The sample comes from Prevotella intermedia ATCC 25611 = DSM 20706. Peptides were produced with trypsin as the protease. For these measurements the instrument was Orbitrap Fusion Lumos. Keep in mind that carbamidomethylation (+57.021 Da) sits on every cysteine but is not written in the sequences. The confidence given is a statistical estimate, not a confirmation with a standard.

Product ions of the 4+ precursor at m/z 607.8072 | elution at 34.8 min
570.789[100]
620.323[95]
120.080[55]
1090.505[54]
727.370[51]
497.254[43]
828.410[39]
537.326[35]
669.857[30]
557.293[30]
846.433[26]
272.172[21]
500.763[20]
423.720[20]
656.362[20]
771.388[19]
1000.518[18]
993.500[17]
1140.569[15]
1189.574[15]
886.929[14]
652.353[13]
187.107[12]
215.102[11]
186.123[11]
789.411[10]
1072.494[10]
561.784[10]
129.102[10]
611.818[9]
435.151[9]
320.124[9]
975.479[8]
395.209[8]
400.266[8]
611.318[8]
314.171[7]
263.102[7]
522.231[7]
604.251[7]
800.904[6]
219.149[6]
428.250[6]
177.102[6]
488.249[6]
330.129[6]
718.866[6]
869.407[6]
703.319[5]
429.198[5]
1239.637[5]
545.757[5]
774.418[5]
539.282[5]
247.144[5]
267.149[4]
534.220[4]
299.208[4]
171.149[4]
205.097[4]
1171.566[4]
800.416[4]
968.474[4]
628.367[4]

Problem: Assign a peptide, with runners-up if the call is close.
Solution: KVAEEVDGFDVVFFGHDHKPR (confidence 99%)

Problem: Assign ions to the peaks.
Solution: y2 (272.172), y3 (400.266), y4 (537.326), y5 (652.353), y6 (789.411), y6 2+ (395.209), y7 (846.433), y7 2+ (423.720), y8 (993.500), y8 2+ (497.254), y9 (1140.569), y9 2+ (570.789), y10 (1239.637), y10 2+ (620.323), y11 2+ (669.857), y12 2+ (727.370), y13 2+ (800.904), y15 2+ (886.929), b3 (299.208), b4 (428.250), b5 (557.293), b6 (656.362), b7 (771.388), b8 (828.410), b9 (975.479), b10 (1090.505), b10 2+ (545.757), b11 (1189.574), y9-H2O 2+ (561.784), y10-H2O 2+ (611.318), b5-H2O (539.282), b10-H2O (1072.494), b11-H2O (1171.566), a6 (628.367), a8 (800.416), internal GF-CO (177.102), internal VD-CO (187.107), internal GF (205.097), internal VD (215.102), internal VF-CO (219.149), internal VF (247.144), internal FD (263.102), internal DVV (314.171), internal DGF (320.124), internal AEE (330.129), internal VAEE (429.198), internal DGFD (435.151), immonium F (120.080), y10-H2O 2+ isotope (611.818)

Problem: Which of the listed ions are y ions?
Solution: y2, y3, y4, y5, y6, y7, y8, y9, y10, y11, y12, y13 and y15.

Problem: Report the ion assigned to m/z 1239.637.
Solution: You are looking at y10 at m/z 1239.637, which corresponds to the last 10 residues (VFFGHDHKPR), charge 1+.

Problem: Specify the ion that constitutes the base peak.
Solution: Identity of m/z 570.789: y9 2+ - the last 9 residues (FFGHDHKPR), charge 2+.

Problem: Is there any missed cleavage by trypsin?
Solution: Count: 1. Location: after K1.